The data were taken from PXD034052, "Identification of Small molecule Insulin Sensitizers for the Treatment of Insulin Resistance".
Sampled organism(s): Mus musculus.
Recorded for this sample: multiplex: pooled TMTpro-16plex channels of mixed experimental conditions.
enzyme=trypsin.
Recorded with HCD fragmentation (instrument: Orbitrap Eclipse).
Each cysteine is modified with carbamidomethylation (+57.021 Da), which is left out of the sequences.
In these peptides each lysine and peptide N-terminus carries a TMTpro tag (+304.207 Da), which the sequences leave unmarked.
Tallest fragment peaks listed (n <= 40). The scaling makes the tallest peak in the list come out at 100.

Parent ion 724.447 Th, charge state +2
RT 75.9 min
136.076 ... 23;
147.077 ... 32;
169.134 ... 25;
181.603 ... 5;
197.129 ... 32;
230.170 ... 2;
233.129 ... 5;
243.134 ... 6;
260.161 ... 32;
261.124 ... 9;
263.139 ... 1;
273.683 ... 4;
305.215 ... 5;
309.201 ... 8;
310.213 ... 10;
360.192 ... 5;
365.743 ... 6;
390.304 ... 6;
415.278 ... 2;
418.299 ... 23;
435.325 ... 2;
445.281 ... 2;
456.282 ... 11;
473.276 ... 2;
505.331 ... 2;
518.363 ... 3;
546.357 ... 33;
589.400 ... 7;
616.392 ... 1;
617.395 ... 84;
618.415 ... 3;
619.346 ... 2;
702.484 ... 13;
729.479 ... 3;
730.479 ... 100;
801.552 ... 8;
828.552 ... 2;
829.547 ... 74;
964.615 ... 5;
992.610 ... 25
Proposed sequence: LQALVYPVLQ
Assignment confidence: confident
Lower-ranked matches: nothing close
Calculated mass: 1446.8771 Da
Bond coverage: 8 of 9
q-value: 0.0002
Protein: Neutral cholesterol ester hydrolase 1 (Nceh1, Q8BLF1)
Neutral mass: 1446.879 Da
Peptide ends: one end was not made by the enzyme
Residues the ladder does not order: P7-V8
Assignments:
immonium Y: 136.076
y1: 147.077
PV-CO internal: 169.134
PV internal: 197.129
YP-CO internal: 233.129
y2-NH3: 243.134
y2: 260.161
YP internal: 261.124
VY internal: 263.139
whole tag: 305.215
PVL internal: 310.213
VYP internal: 360.192
a1: 390.304
b1: 418.299
y4: 456.282
LVYP internal: 473.276
a2: 518.363
b2: 546.357
a3: 589.400
b3: 617.395
y5: 619.346
a4: 702.484
b4: 730.479
a5: 801.552
b5: 829.547
a6: 964.615
b6: 992.610